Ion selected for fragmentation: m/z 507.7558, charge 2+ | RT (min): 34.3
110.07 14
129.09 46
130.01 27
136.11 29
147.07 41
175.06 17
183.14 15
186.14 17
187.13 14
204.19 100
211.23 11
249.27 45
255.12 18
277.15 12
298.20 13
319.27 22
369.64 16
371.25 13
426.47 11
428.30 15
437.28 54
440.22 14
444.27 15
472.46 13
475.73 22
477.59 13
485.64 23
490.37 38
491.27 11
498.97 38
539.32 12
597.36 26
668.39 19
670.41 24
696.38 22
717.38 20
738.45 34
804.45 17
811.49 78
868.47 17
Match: (+26.02)-DRPMAVDGK
Reliability: fair, 75%
Annotated peaks:
110.07 14 ?
129.09 46 y1-H2O
130.01 27 ?
136.11 29 ?
147.07 41 y1
175.06 17 ?
183.14 15 ?
186.14 17 y2-H2O
187.13 14 ?
204.19 100 y2
211.23 11 ?
249.27 45 ?
255.12 18 ?
277.15 12 ?
298.20 13 b2
319.27 22 y3
369.64 16 ?
371.25 13 ?
426.47 11 ?
428.30 15 ?
437.28 54 y8++
440.22 14 ?
444.27 15 ?
472.46 13 ?
475.73 22 ?
477.59 13 ?
485.64 23 ?
490.37 38 ?
491.27 11 ?
498.97 38 p-H2O++
539.32 12 ?
597.36 26 b5
668.39 19 a6
670.41 24 ?
696.38 22 b6
717.38 20 y7
738.45 34 ?
804.45 17 ?
811.49 78 b7
868.47 17 b8

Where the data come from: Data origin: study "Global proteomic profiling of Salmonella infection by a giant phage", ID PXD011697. The analysed material came from Salmonella phage SPN3US. Sample details: material: cells; medium: M9CA medium with glucose. Enzyme used for proteolysis: trypsin. The measurements were made on Orbitrap Fusion Lumos. Fragments were measured at unit resolution, so match them within 0.5 m/z.